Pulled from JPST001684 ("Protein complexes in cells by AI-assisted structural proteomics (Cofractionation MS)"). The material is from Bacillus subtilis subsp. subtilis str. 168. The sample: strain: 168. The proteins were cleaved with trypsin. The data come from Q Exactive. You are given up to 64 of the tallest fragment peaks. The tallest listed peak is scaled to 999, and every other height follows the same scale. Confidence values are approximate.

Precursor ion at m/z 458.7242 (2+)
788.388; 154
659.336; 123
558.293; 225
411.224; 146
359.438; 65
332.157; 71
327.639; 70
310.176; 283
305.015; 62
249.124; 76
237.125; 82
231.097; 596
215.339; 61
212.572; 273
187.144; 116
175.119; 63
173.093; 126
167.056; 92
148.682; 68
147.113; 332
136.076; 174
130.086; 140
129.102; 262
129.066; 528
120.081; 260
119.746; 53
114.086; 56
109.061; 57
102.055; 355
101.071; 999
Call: GAETFTYK
Reliability: 99%
Modifications: none
Calculated mass: 915.4338 Da
Intensity explained: 78%
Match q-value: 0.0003
Taxon: Bacillus subtilis
Order taken from the database: G1-A2
Peak annotations: {"147.113": "y1", "310.176": "y2", "411.224": "y3", "558.293": "y4", "659.336": "y5", "788.388": "y6", "129.066": "b2", "129.102": "y1-H2O", "130.086": "y1-NH3", "101.071": "a2", "231.097": "int(ET)", "249.124": "int(TF)", "102.055": "immonium E", "120.081": "immonium F", "136.076": "immonium Y"}